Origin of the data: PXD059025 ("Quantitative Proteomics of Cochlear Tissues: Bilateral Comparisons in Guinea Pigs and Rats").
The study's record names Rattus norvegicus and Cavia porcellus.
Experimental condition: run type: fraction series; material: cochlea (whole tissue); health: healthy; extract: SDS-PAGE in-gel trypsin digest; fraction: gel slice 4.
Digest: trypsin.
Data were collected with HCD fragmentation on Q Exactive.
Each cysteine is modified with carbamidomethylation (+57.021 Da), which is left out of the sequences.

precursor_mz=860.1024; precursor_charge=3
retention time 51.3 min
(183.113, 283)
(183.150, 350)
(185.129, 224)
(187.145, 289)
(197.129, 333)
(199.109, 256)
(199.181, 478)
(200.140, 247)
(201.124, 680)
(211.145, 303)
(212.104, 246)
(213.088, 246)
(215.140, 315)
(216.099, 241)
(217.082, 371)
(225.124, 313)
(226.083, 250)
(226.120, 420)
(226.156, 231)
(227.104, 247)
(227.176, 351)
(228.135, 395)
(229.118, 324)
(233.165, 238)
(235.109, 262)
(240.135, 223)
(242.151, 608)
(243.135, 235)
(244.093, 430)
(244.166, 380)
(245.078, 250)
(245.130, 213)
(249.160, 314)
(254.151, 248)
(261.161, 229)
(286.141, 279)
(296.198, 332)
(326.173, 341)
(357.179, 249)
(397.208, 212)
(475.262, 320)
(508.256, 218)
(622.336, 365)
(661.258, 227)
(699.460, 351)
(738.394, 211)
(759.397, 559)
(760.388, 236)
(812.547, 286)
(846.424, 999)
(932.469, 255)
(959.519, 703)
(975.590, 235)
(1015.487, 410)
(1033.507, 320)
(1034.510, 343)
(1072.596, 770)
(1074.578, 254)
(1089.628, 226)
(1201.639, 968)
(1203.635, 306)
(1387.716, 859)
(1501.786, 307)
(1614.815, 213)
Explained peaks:
mz,ion
225.124,b2-NH3
242.151,b2
357.179,b3
475.262,y4
622.336,y5
759.397,y6
846.424,y7
959.519,y8
1072.596,y9
1201.639,y10
1387.716,y11
Putative peptide: LQDTFSSGQNLWELLSHFAQTR
ID confidence: very high, 99%
Mods: none
Molecular formula: C115H172N32O36
Cleavages seen: 10 of 21
Protein match: ASPSCR1 tether for SLC2A4, UBX domain containing (ASPSCR1, H0VS36)